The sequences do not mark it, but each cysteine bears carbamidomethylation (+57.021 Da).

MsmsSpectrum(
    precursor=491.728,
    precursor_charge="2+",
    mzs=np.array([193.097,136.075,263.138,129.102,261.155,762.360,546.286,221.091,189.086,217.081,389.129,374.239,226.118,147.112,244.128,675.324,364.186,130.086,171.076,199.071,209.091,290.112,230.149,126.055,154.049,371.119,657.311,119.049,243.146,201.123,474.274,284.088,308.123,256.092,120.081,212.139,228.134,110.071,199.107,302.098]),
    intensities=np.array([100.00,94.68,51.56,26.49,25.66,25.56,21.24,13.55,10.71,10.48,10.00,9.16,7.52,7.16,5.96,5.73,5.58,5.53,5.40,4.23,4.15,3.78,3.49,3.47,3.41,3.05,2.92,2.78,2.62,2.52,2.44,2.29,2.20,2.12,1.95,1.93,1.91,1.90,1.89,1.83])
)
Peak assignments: -
Best candidate: no peptide assigned
Observed mass: 981.441 Da

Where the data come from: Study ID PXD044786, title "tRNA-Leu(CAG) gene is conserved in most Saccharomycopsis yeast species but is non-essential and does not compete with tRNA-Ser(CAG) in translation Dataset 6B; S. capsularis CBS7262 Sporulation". Origin (species): Saccharomycopsis capsularis. Conditions of this sample: strain: CBS7262; material: cells; treatment: sporulation conditions; medium: YM agar; time: 24 days at 25°C. Protein digestion was performed with trypsin. The experiment used Q Exactive as its mass spectrometer. Fragment m/z values are singly charged equivalents where a charge could be assigned, and as recorded otherwise.